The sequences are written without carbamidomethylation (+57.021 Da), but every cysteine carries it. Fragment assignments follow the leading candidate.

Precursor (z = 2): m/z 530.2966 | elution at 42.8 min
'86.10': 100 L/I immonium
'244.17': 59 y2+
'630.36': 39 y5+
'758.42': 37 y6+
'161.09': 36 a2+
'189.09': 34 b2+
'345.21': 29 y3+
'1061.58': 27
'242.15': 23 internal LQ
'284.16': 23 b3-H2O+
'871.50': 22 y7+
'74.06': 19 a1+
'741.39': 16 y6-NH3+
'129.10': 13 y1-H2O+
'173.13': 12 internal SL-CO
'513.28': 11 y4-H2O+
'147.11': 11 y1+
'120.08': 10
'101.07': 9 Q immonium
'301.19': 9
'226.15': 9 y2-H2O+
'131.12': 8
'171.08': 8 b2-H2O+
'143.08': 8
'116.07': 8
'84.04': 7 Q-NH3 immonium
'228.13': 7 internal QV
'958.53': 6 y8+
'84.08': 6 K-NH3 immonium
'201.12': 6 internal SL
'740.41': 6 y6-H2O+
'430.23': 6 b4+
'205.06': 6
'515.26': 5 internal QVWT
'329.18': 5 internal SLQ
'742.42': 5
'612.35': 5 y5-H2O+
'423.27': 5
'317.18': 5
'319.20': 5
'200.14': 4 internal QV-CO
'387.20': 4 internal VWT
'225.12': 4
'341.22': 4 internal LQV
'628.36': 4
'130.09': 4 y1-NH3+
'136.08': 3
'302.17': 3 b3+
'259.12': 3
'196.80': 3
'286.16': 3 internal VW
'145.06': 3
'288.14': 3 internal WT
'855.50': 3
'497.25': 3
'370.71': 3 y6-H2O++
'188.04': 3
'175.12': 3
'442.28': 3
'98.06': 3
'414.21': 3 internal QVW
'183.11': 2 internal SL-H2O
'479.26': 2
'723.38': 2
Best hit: TSLQVWTPK [0.99]
Mods: none | Precursor error: +2.5 ppm | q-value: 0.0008 | Source protein: AA1-like domain-containing protein (SMACR_04579, A0A8S9A4B2) | Position in protein: 54-62 | Protein's organism: Sordaria macrospora | Neutral mass: 1058.579 Da | Peptide ends: one end was not made by the enzyme | Order not fixed by the main ion series: V5-W6

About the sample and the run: Sample species: Sordaria macrospora. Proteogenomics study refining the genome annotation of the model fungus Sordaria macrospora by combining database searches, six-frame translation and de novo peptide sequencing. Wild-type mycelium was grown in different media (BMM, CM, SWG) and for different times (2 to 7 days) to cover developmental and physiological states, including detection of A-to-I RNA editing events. Conditions of this sample: strain: R19027 (wild type); genotype: wild type; genome: PRJNA391581; material: mycelium; time: 7 days; medium: BMM liquid medium; method: trypsin digestion, pH 8. Peptides were generated by digestion with trypsin.